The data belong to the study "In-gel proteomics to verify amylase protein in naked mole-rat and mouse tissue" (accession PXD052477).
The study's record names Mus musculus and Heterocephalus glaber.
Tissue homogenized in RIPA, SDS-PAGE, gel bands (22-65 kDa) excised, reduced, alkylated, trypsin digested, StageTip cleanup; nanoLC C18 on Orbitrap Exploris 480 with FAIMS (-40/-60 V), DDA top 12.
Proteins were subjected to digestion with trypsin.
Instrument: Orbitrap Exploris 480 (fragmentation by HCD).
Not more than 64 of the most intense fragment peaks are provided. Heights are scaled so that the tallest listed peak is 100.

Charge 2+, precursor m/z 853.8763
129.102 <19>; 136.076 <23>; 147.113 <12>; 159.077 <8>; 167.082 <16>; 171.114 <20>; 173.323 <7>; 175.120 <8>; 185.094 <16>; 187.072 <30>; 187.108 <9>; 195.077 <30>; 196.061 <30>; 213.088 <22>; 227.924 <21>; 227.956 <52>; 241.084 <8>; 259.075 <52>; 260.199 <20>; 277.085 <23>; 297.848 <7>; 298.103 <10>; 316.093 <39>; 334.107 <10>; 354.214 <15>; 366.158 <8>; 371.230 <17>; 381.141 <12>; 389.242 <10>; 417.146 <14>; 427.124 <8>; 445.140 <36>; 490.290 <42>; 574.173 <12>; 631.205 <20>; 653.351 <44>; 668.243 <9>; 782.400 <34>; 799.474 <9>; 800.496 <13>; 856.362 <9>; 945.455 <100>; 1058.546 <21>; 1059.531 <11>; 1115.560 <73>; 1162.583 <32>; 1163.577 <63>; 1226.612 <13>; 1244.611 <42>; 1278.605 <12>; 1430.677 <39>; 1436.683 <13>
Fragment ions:
147.113: y(1) +K
260.199: y(2) +I
389.242: y(3) +E
490.290: y(4) +T
653.351: y(5) +Y
782.400: y(6) +E
945.455: y(7) +Y
1058.546: y(8) +I
1115.560: y(9) +G
1244.611: y(10) +E
1430.677: y(12) +GE
277.085: b(2) +EM[+15.9949]
334.107: b(3) +G
129.102: y(1)-H2O
371.230: y(3)-H2O
1226.612: y(10)-H2O
213.088: b(2)-CH4SO
259.075: b(2)-H2O
316.093: b(3)-H2O
445.140: b(4)-H2O
631.205: b(6)-H2O
159.077: GE-CO internal
171.114: GI internal
187.072: GE internal
136.076: imm(Y)
Sequences that fit:
#1 EM[+15.9949]GEEGIYEYTEIK: 0.99
PTMs: oxidation on M2 | Elemental formula: C74H111N15O29S | Precursor error: -0.7 ppm | Matched intensity: 63% | Backbone bonds with an ion: 12 of 13 | Source protein: aldehyde dehydrogenase (NAD(+)) (LOC101696832, A0AAX6RPB0) | Position in protein: 459-472 | Protein's organism: Heterocephalus glaber | Neutral mass: 1705.738 Da